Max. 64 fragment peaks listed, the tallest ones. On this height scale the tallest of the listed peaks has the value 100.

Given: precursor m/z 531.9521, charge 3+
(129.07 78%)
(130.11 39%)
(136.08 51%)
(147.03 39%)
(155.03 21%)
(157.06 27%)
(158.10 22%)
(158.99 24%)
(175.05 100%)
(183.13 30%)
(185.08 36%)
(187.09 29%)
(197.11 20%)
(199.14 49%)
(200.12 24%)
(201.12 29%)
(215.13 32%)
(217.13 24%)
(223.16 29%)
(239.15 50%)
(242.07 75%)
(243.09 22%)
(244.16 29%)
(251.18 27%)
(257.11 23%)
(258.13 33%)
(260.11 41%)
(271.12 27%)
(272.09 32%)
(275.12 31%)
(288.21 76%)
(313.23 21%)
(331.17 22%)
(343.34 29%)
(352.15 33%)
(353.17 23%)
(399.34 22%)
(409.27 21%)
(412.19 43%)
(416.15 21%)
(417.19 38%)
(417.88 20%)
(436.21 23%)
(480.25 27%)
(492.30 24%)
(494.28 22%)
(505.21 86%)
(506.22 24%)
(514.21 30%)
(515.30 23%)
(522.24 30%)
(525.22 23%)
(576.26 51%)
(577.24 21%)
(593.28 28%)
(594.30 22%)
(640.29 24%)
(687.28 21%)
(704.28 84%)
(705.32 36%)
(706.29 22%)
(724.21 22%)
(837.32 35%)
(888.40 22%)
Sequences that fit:
- AGLTHLITM[+15.9949]DLHQK (65%)
- AGLTHIITM[+15.9949]DLHQK (35%)
Observed mass: 1592.834 Da
Fragment matches for the first candidate: 129.07 b_2, 242.07 b_3, 412.19 y_3, 147.03 y_1, 275.12 y_2, 593.28 b_6, 480.25 b_5, 640.29 y_5, 257.11 y_2-H2O, 525.22 y_4, 888.40 y_7

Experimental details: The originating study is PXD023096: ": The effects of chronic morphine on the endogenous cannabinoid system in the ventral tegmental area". Organism: Rattus norvegicus. Sample details: strain: Sprague Dawley; material: ventral tegmental area tissue; extract: RIPA lysate, SDS-PAGE in-gel trypsin digest. What were the spectra measured on? Orbitrap Fusion Lumos. MS2 resolution: low (0.5 m/z tolerance).